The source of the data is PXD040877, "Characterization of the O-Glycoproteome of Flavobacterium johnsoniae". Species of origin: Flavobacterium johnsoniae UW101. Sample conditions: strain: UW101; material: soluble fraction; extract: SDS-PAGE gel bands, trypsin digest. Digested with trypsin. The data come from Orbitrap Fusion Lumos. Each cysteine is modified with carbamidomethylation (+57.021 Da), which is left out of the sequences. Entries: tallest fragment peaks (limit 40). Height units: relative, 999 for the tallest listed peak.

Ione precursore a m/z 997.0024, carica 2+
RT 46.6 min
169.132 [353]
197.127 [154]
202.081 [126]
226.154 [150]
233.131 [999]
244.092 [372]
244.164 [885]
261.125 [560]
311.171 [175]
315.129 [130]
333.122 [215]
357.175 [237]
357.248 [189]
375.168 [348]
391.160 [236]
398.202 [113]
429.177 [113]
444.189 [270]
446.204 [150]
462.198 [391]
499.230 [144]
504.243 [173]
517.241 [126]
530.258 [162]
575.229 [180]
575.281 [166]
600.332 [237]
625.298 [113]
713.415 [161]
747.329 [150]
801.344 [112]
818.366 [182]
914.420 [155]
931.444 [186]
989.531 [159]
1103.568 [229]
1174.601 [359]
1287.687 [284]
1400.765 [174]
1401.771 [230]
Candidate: M[Oxidation]INSMLLANEFINELPK
How sure: 99%
Modifications: oxidation on M1; Precursor error: -7.9 ppm; Matched intensity: 80%; Bonds covered: 12 of 16
Peaks accounted for:
* 244.164 = y2
* 357.248 = y3
* 600.332 = y5
* 713.415 = y6
* 989.531 = y8
* 1103.568 = y9
* 1174.601 = y10
* 1287.687 = y11
* 1400.765 = y12
* 261.125 = b2
* 375.168 = b3
* 462.198 = b4
* 226.154 = y2-H2O
* 197.127 = b2-CH4SO
* 311.171 = b3-CH4SO
* 398.202 = b4-CH4SO
* 444.189 = b4-H2O
* 575.229 = b5-H2O
* 233.131 = a2
* 202.081 = internal NS
* 244.092 = internal NE
* 315.129 = internal ANE
* 333.122 = internal NSM
* 357.175 = internal INE
* 391.160 = internal NEF
* 446.204 = internal INSM
* 504.243 = internal NEFI
* 1401.771 = y12 M+1